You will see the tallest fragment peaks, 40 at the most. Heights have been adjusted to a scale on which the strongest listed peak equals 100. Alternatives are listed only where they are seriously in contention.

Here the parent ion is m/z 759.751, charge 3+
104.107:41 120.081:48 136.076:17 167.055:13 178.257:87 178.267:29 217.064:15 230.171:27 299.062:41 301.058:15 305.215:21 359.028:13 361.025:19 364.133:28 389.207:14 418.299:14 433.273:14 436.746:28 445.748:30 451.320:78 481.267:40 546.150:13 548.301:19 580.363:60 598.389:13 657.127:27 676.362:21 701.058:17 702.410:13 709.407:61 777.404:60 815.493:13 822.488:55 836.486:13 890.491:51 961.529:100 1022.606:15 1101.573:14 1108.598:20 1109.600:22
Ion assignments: 451.320 [y1 +K(tmtpro)], 580.363 [y2 +E], 709.407 [y3 +E], 822.488 [y4 +L], 1022.606 [y6 +SL], 433.273 [b1 +(tmtpro)-Q], 676.362 [b4 +GAD], 777.404 [b5 +T], 890.491 [b6 +L], 961.529 [b7 +A], 1108.598 [b8 +F], 120.081 [immonium F], 305.215 [tag ion], 1109.600 [b8 13C]
Peptide call: (tmtpro)-QGADTLAFM(ox)SLLEEK(tmtpro), confident, 99%
Molecular formula: C88[13C]14H167N19[15N]4O32S
Bond coverage: 11 of 14
Organism: Mus musculus
Neutral mass: 2276.231 Da
Residues the ladder does not order: G2-D4, S10-L11

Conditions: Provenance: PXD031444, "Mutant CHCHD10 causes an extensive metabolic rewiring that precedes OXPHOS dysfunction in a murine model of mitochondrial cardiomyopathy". Sample origin: Mus musculus. Conditions of this sample: material: heart. Proteins were proteolysed with trypsin. Fragmentation was carried out by HCD, with Orbitrap Fusion Lumos as the instrument.